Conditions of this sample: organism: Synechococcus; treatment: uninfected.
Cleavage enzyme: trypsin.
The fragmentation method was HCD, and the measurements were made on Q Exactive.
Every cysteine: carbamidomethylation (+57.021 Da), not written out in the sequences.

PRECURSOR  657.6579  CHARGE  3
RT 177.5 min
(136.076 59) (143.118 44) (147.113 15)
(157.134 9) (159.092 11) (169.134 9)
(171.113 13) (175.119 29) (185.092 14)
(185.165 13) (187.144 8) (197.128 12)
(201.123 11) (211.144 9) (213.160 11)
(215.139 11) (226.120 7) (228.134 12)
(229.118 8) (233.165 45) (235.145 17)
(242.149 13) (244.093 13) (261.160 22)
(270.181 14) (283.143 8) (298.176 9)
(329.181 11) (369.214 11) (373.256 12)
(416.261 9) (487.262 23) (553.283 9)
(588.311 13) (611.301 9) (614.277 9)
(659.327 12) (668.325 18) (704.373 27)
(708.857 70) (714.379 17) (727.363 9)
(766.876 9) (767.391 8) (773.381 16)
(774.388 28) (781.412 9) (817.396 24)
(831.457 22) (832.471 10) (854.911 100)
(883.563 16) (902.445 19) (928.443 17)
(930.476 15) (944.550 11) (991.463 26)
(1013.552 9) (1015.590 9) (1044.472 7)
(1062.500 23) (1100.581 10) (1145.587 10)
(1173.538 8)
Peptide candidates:
#1 QDALDAIDQVQWTPASGR [fairly high]
PTMs: none
Elemental formula: C84H131N25O30
Theoretical neutral mass: 1969.9494 Da
Mass error: +1.3 ppm
Share of listed intensity explained: 14%
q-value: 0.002
Measured neutral mass: 1969.952 Da
Order not fixed by the main ion series: Q1-D2, A3-A6, D8-V10, P14-G17
Peaks accounted for:
175.119 → y(1)
774.388 → y(7)
487.262 → y(5)
902.445 → y(8)
244.093 → b(2)
588.311 → y(6)
159.092 → immonium W
727.363 → b(7)
614.277 → b(6)